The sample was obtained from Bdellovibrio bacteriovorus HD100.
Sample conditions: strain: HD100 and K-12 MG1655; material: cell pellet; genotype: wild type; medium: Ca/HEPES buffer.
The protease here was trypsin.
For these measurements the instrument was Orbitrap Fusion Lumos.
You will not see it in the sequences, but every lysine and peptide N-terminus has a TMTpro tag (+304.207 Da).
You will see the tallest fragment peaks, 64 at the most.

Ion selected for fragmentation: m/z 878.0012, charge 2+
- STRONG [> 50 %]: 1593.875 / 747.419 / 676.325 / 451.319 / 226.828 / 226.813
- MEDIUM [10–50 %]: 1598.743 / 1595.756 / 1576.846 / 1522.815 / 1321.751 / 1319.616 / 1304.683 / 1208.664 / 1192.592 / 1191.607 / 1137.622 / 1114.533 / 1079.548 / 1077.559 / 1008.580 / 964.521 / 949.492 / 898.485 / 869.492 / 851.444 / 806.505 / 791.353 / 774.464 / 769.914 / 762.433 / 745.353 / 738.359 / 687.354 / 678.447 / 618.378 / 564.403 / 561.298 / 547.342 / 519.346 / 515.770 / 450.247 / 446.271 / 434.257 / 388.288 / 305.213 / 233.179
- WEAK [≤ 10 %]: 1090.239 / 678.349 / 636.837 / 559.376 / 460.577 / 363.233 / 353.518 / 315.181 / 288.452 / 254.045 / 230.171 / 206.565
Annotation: cleaved tag = 305.21 | b1 = 434.26 | y1 = 451.32 | a2 = 519.35 | b2 = 547.34 | y2 = 564.40 | b3 = 618.38 | y3 = 678.45 | b4 = 747.42 | y4 = 806.51 | precursor-NH3^2+ = 869.49 | b6 = 949.49 | y6 = 1008.58 | b7 = 1077.56 | y7 = 1137.62 | b8 = 1191.61 | y8 = 1208.66 | b9 = 1304.68 | y9 = 1321.75
Matches:
  ELAEMAQNIK 99%
Monoisotopic mass: 1753.9894 Da; Backbone bonds with an ion: 8 of 9; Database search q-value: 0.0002; Residues whose order the peaks leave open: M5-A6